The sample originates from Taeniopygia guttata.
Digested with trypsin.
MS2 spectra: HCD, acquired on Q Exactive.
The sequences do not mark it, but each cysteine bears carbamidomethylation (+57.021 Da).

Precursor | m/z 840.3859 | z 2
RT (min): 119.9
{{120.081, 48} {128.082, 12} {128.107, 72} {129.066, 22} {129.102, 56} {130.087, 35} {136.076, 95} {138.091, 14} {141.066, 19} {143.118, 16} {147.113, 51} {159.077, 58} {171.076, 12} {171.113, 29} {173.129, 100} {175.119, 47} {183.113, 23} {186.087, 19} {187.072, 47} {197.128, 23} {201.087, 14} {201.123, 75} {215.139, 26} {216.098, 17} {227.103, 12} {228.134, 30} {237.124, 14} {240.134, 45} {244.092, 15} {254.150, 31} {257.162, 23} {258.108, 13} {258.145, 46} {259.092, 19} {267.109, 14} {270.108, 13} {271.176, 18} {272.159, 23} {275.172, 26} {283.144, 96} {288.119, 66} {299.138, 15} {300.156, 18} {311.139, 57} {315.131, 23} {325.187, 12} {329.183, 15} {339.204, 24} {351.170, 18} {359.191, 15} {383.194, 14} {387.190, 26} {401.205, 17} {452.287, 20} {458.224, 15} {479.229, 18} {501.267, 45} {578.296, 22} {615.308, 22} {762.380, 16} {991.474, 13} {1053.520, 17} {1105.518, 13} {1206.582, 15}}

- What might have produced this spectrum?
  YFYTNADQVVQGM(ox)K, fairly confident, 90%

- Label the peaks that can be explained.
  147.11 (y1), 351.17 (y3), 479.23 (y4), 578.30 (y5), 1206.58 (y11), 311.14 (b2), 129.10 (y1-18), 130.09 (y1-17), 283.14 (a2), 315.13 (ADQ internal), 120.08 (imm F), 136.08 (imm Y)

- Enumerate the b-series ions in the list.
  b2.

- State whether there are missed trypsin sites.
  No missed cleavages.